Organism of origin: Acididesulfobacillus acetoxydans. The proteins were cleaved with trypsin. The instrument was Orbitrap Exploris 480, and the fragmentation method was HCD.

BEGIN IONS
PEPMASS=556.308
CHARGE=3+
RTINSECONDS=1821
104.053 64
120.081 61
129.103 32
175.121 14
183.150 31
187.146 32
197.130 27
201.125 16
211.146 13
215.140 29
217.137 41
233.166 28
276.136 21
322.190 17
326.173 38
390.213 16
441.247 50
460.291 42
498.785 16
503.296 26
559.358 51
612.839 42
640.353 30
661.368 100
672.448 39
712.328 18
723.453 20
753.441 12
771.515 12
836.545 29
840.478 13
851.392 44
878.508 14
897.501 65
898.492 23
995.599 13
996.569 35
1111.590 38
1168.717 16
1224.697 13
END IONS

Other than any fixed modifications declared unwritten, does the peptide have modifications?
No modifications to list.

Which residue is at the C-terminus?
Arginine (R).

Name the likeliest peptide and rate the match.
LTMPLDVGSLHLTNR, probability 99%

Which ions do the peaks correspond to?
m/z 104.05: immonium M
m/z 175.12: y1
m/z 183.15: int PL-CO
m/z 187.15: a2
m/z 197.13: b2-H2O
m/z 211.15: int PL
m/z 215.14: b2
m/z 326.17: int PLD
m/z 390.21: y3
m/z 441.25: y12(3+)
m/z 498.79: y9(2+)
m/z 503.30: y4
m/z 612.84: y11(2+)
m/z 640.35: y5
m/z 661.37: y12(2+)
m/z 753.44: y6
m/z 840.48: y7
m/z 897.50: y8
m/z 996.57: y9
m/z 1111.59: y10
m/z 1224.70: y11
Probably co-isolated: LSGLKPNVSVLVATIR (3+), giving b2 201.13, y4 460.29, y5 559.36, y6 672.45, y7 771.52, b10 995.60, y11 1168.72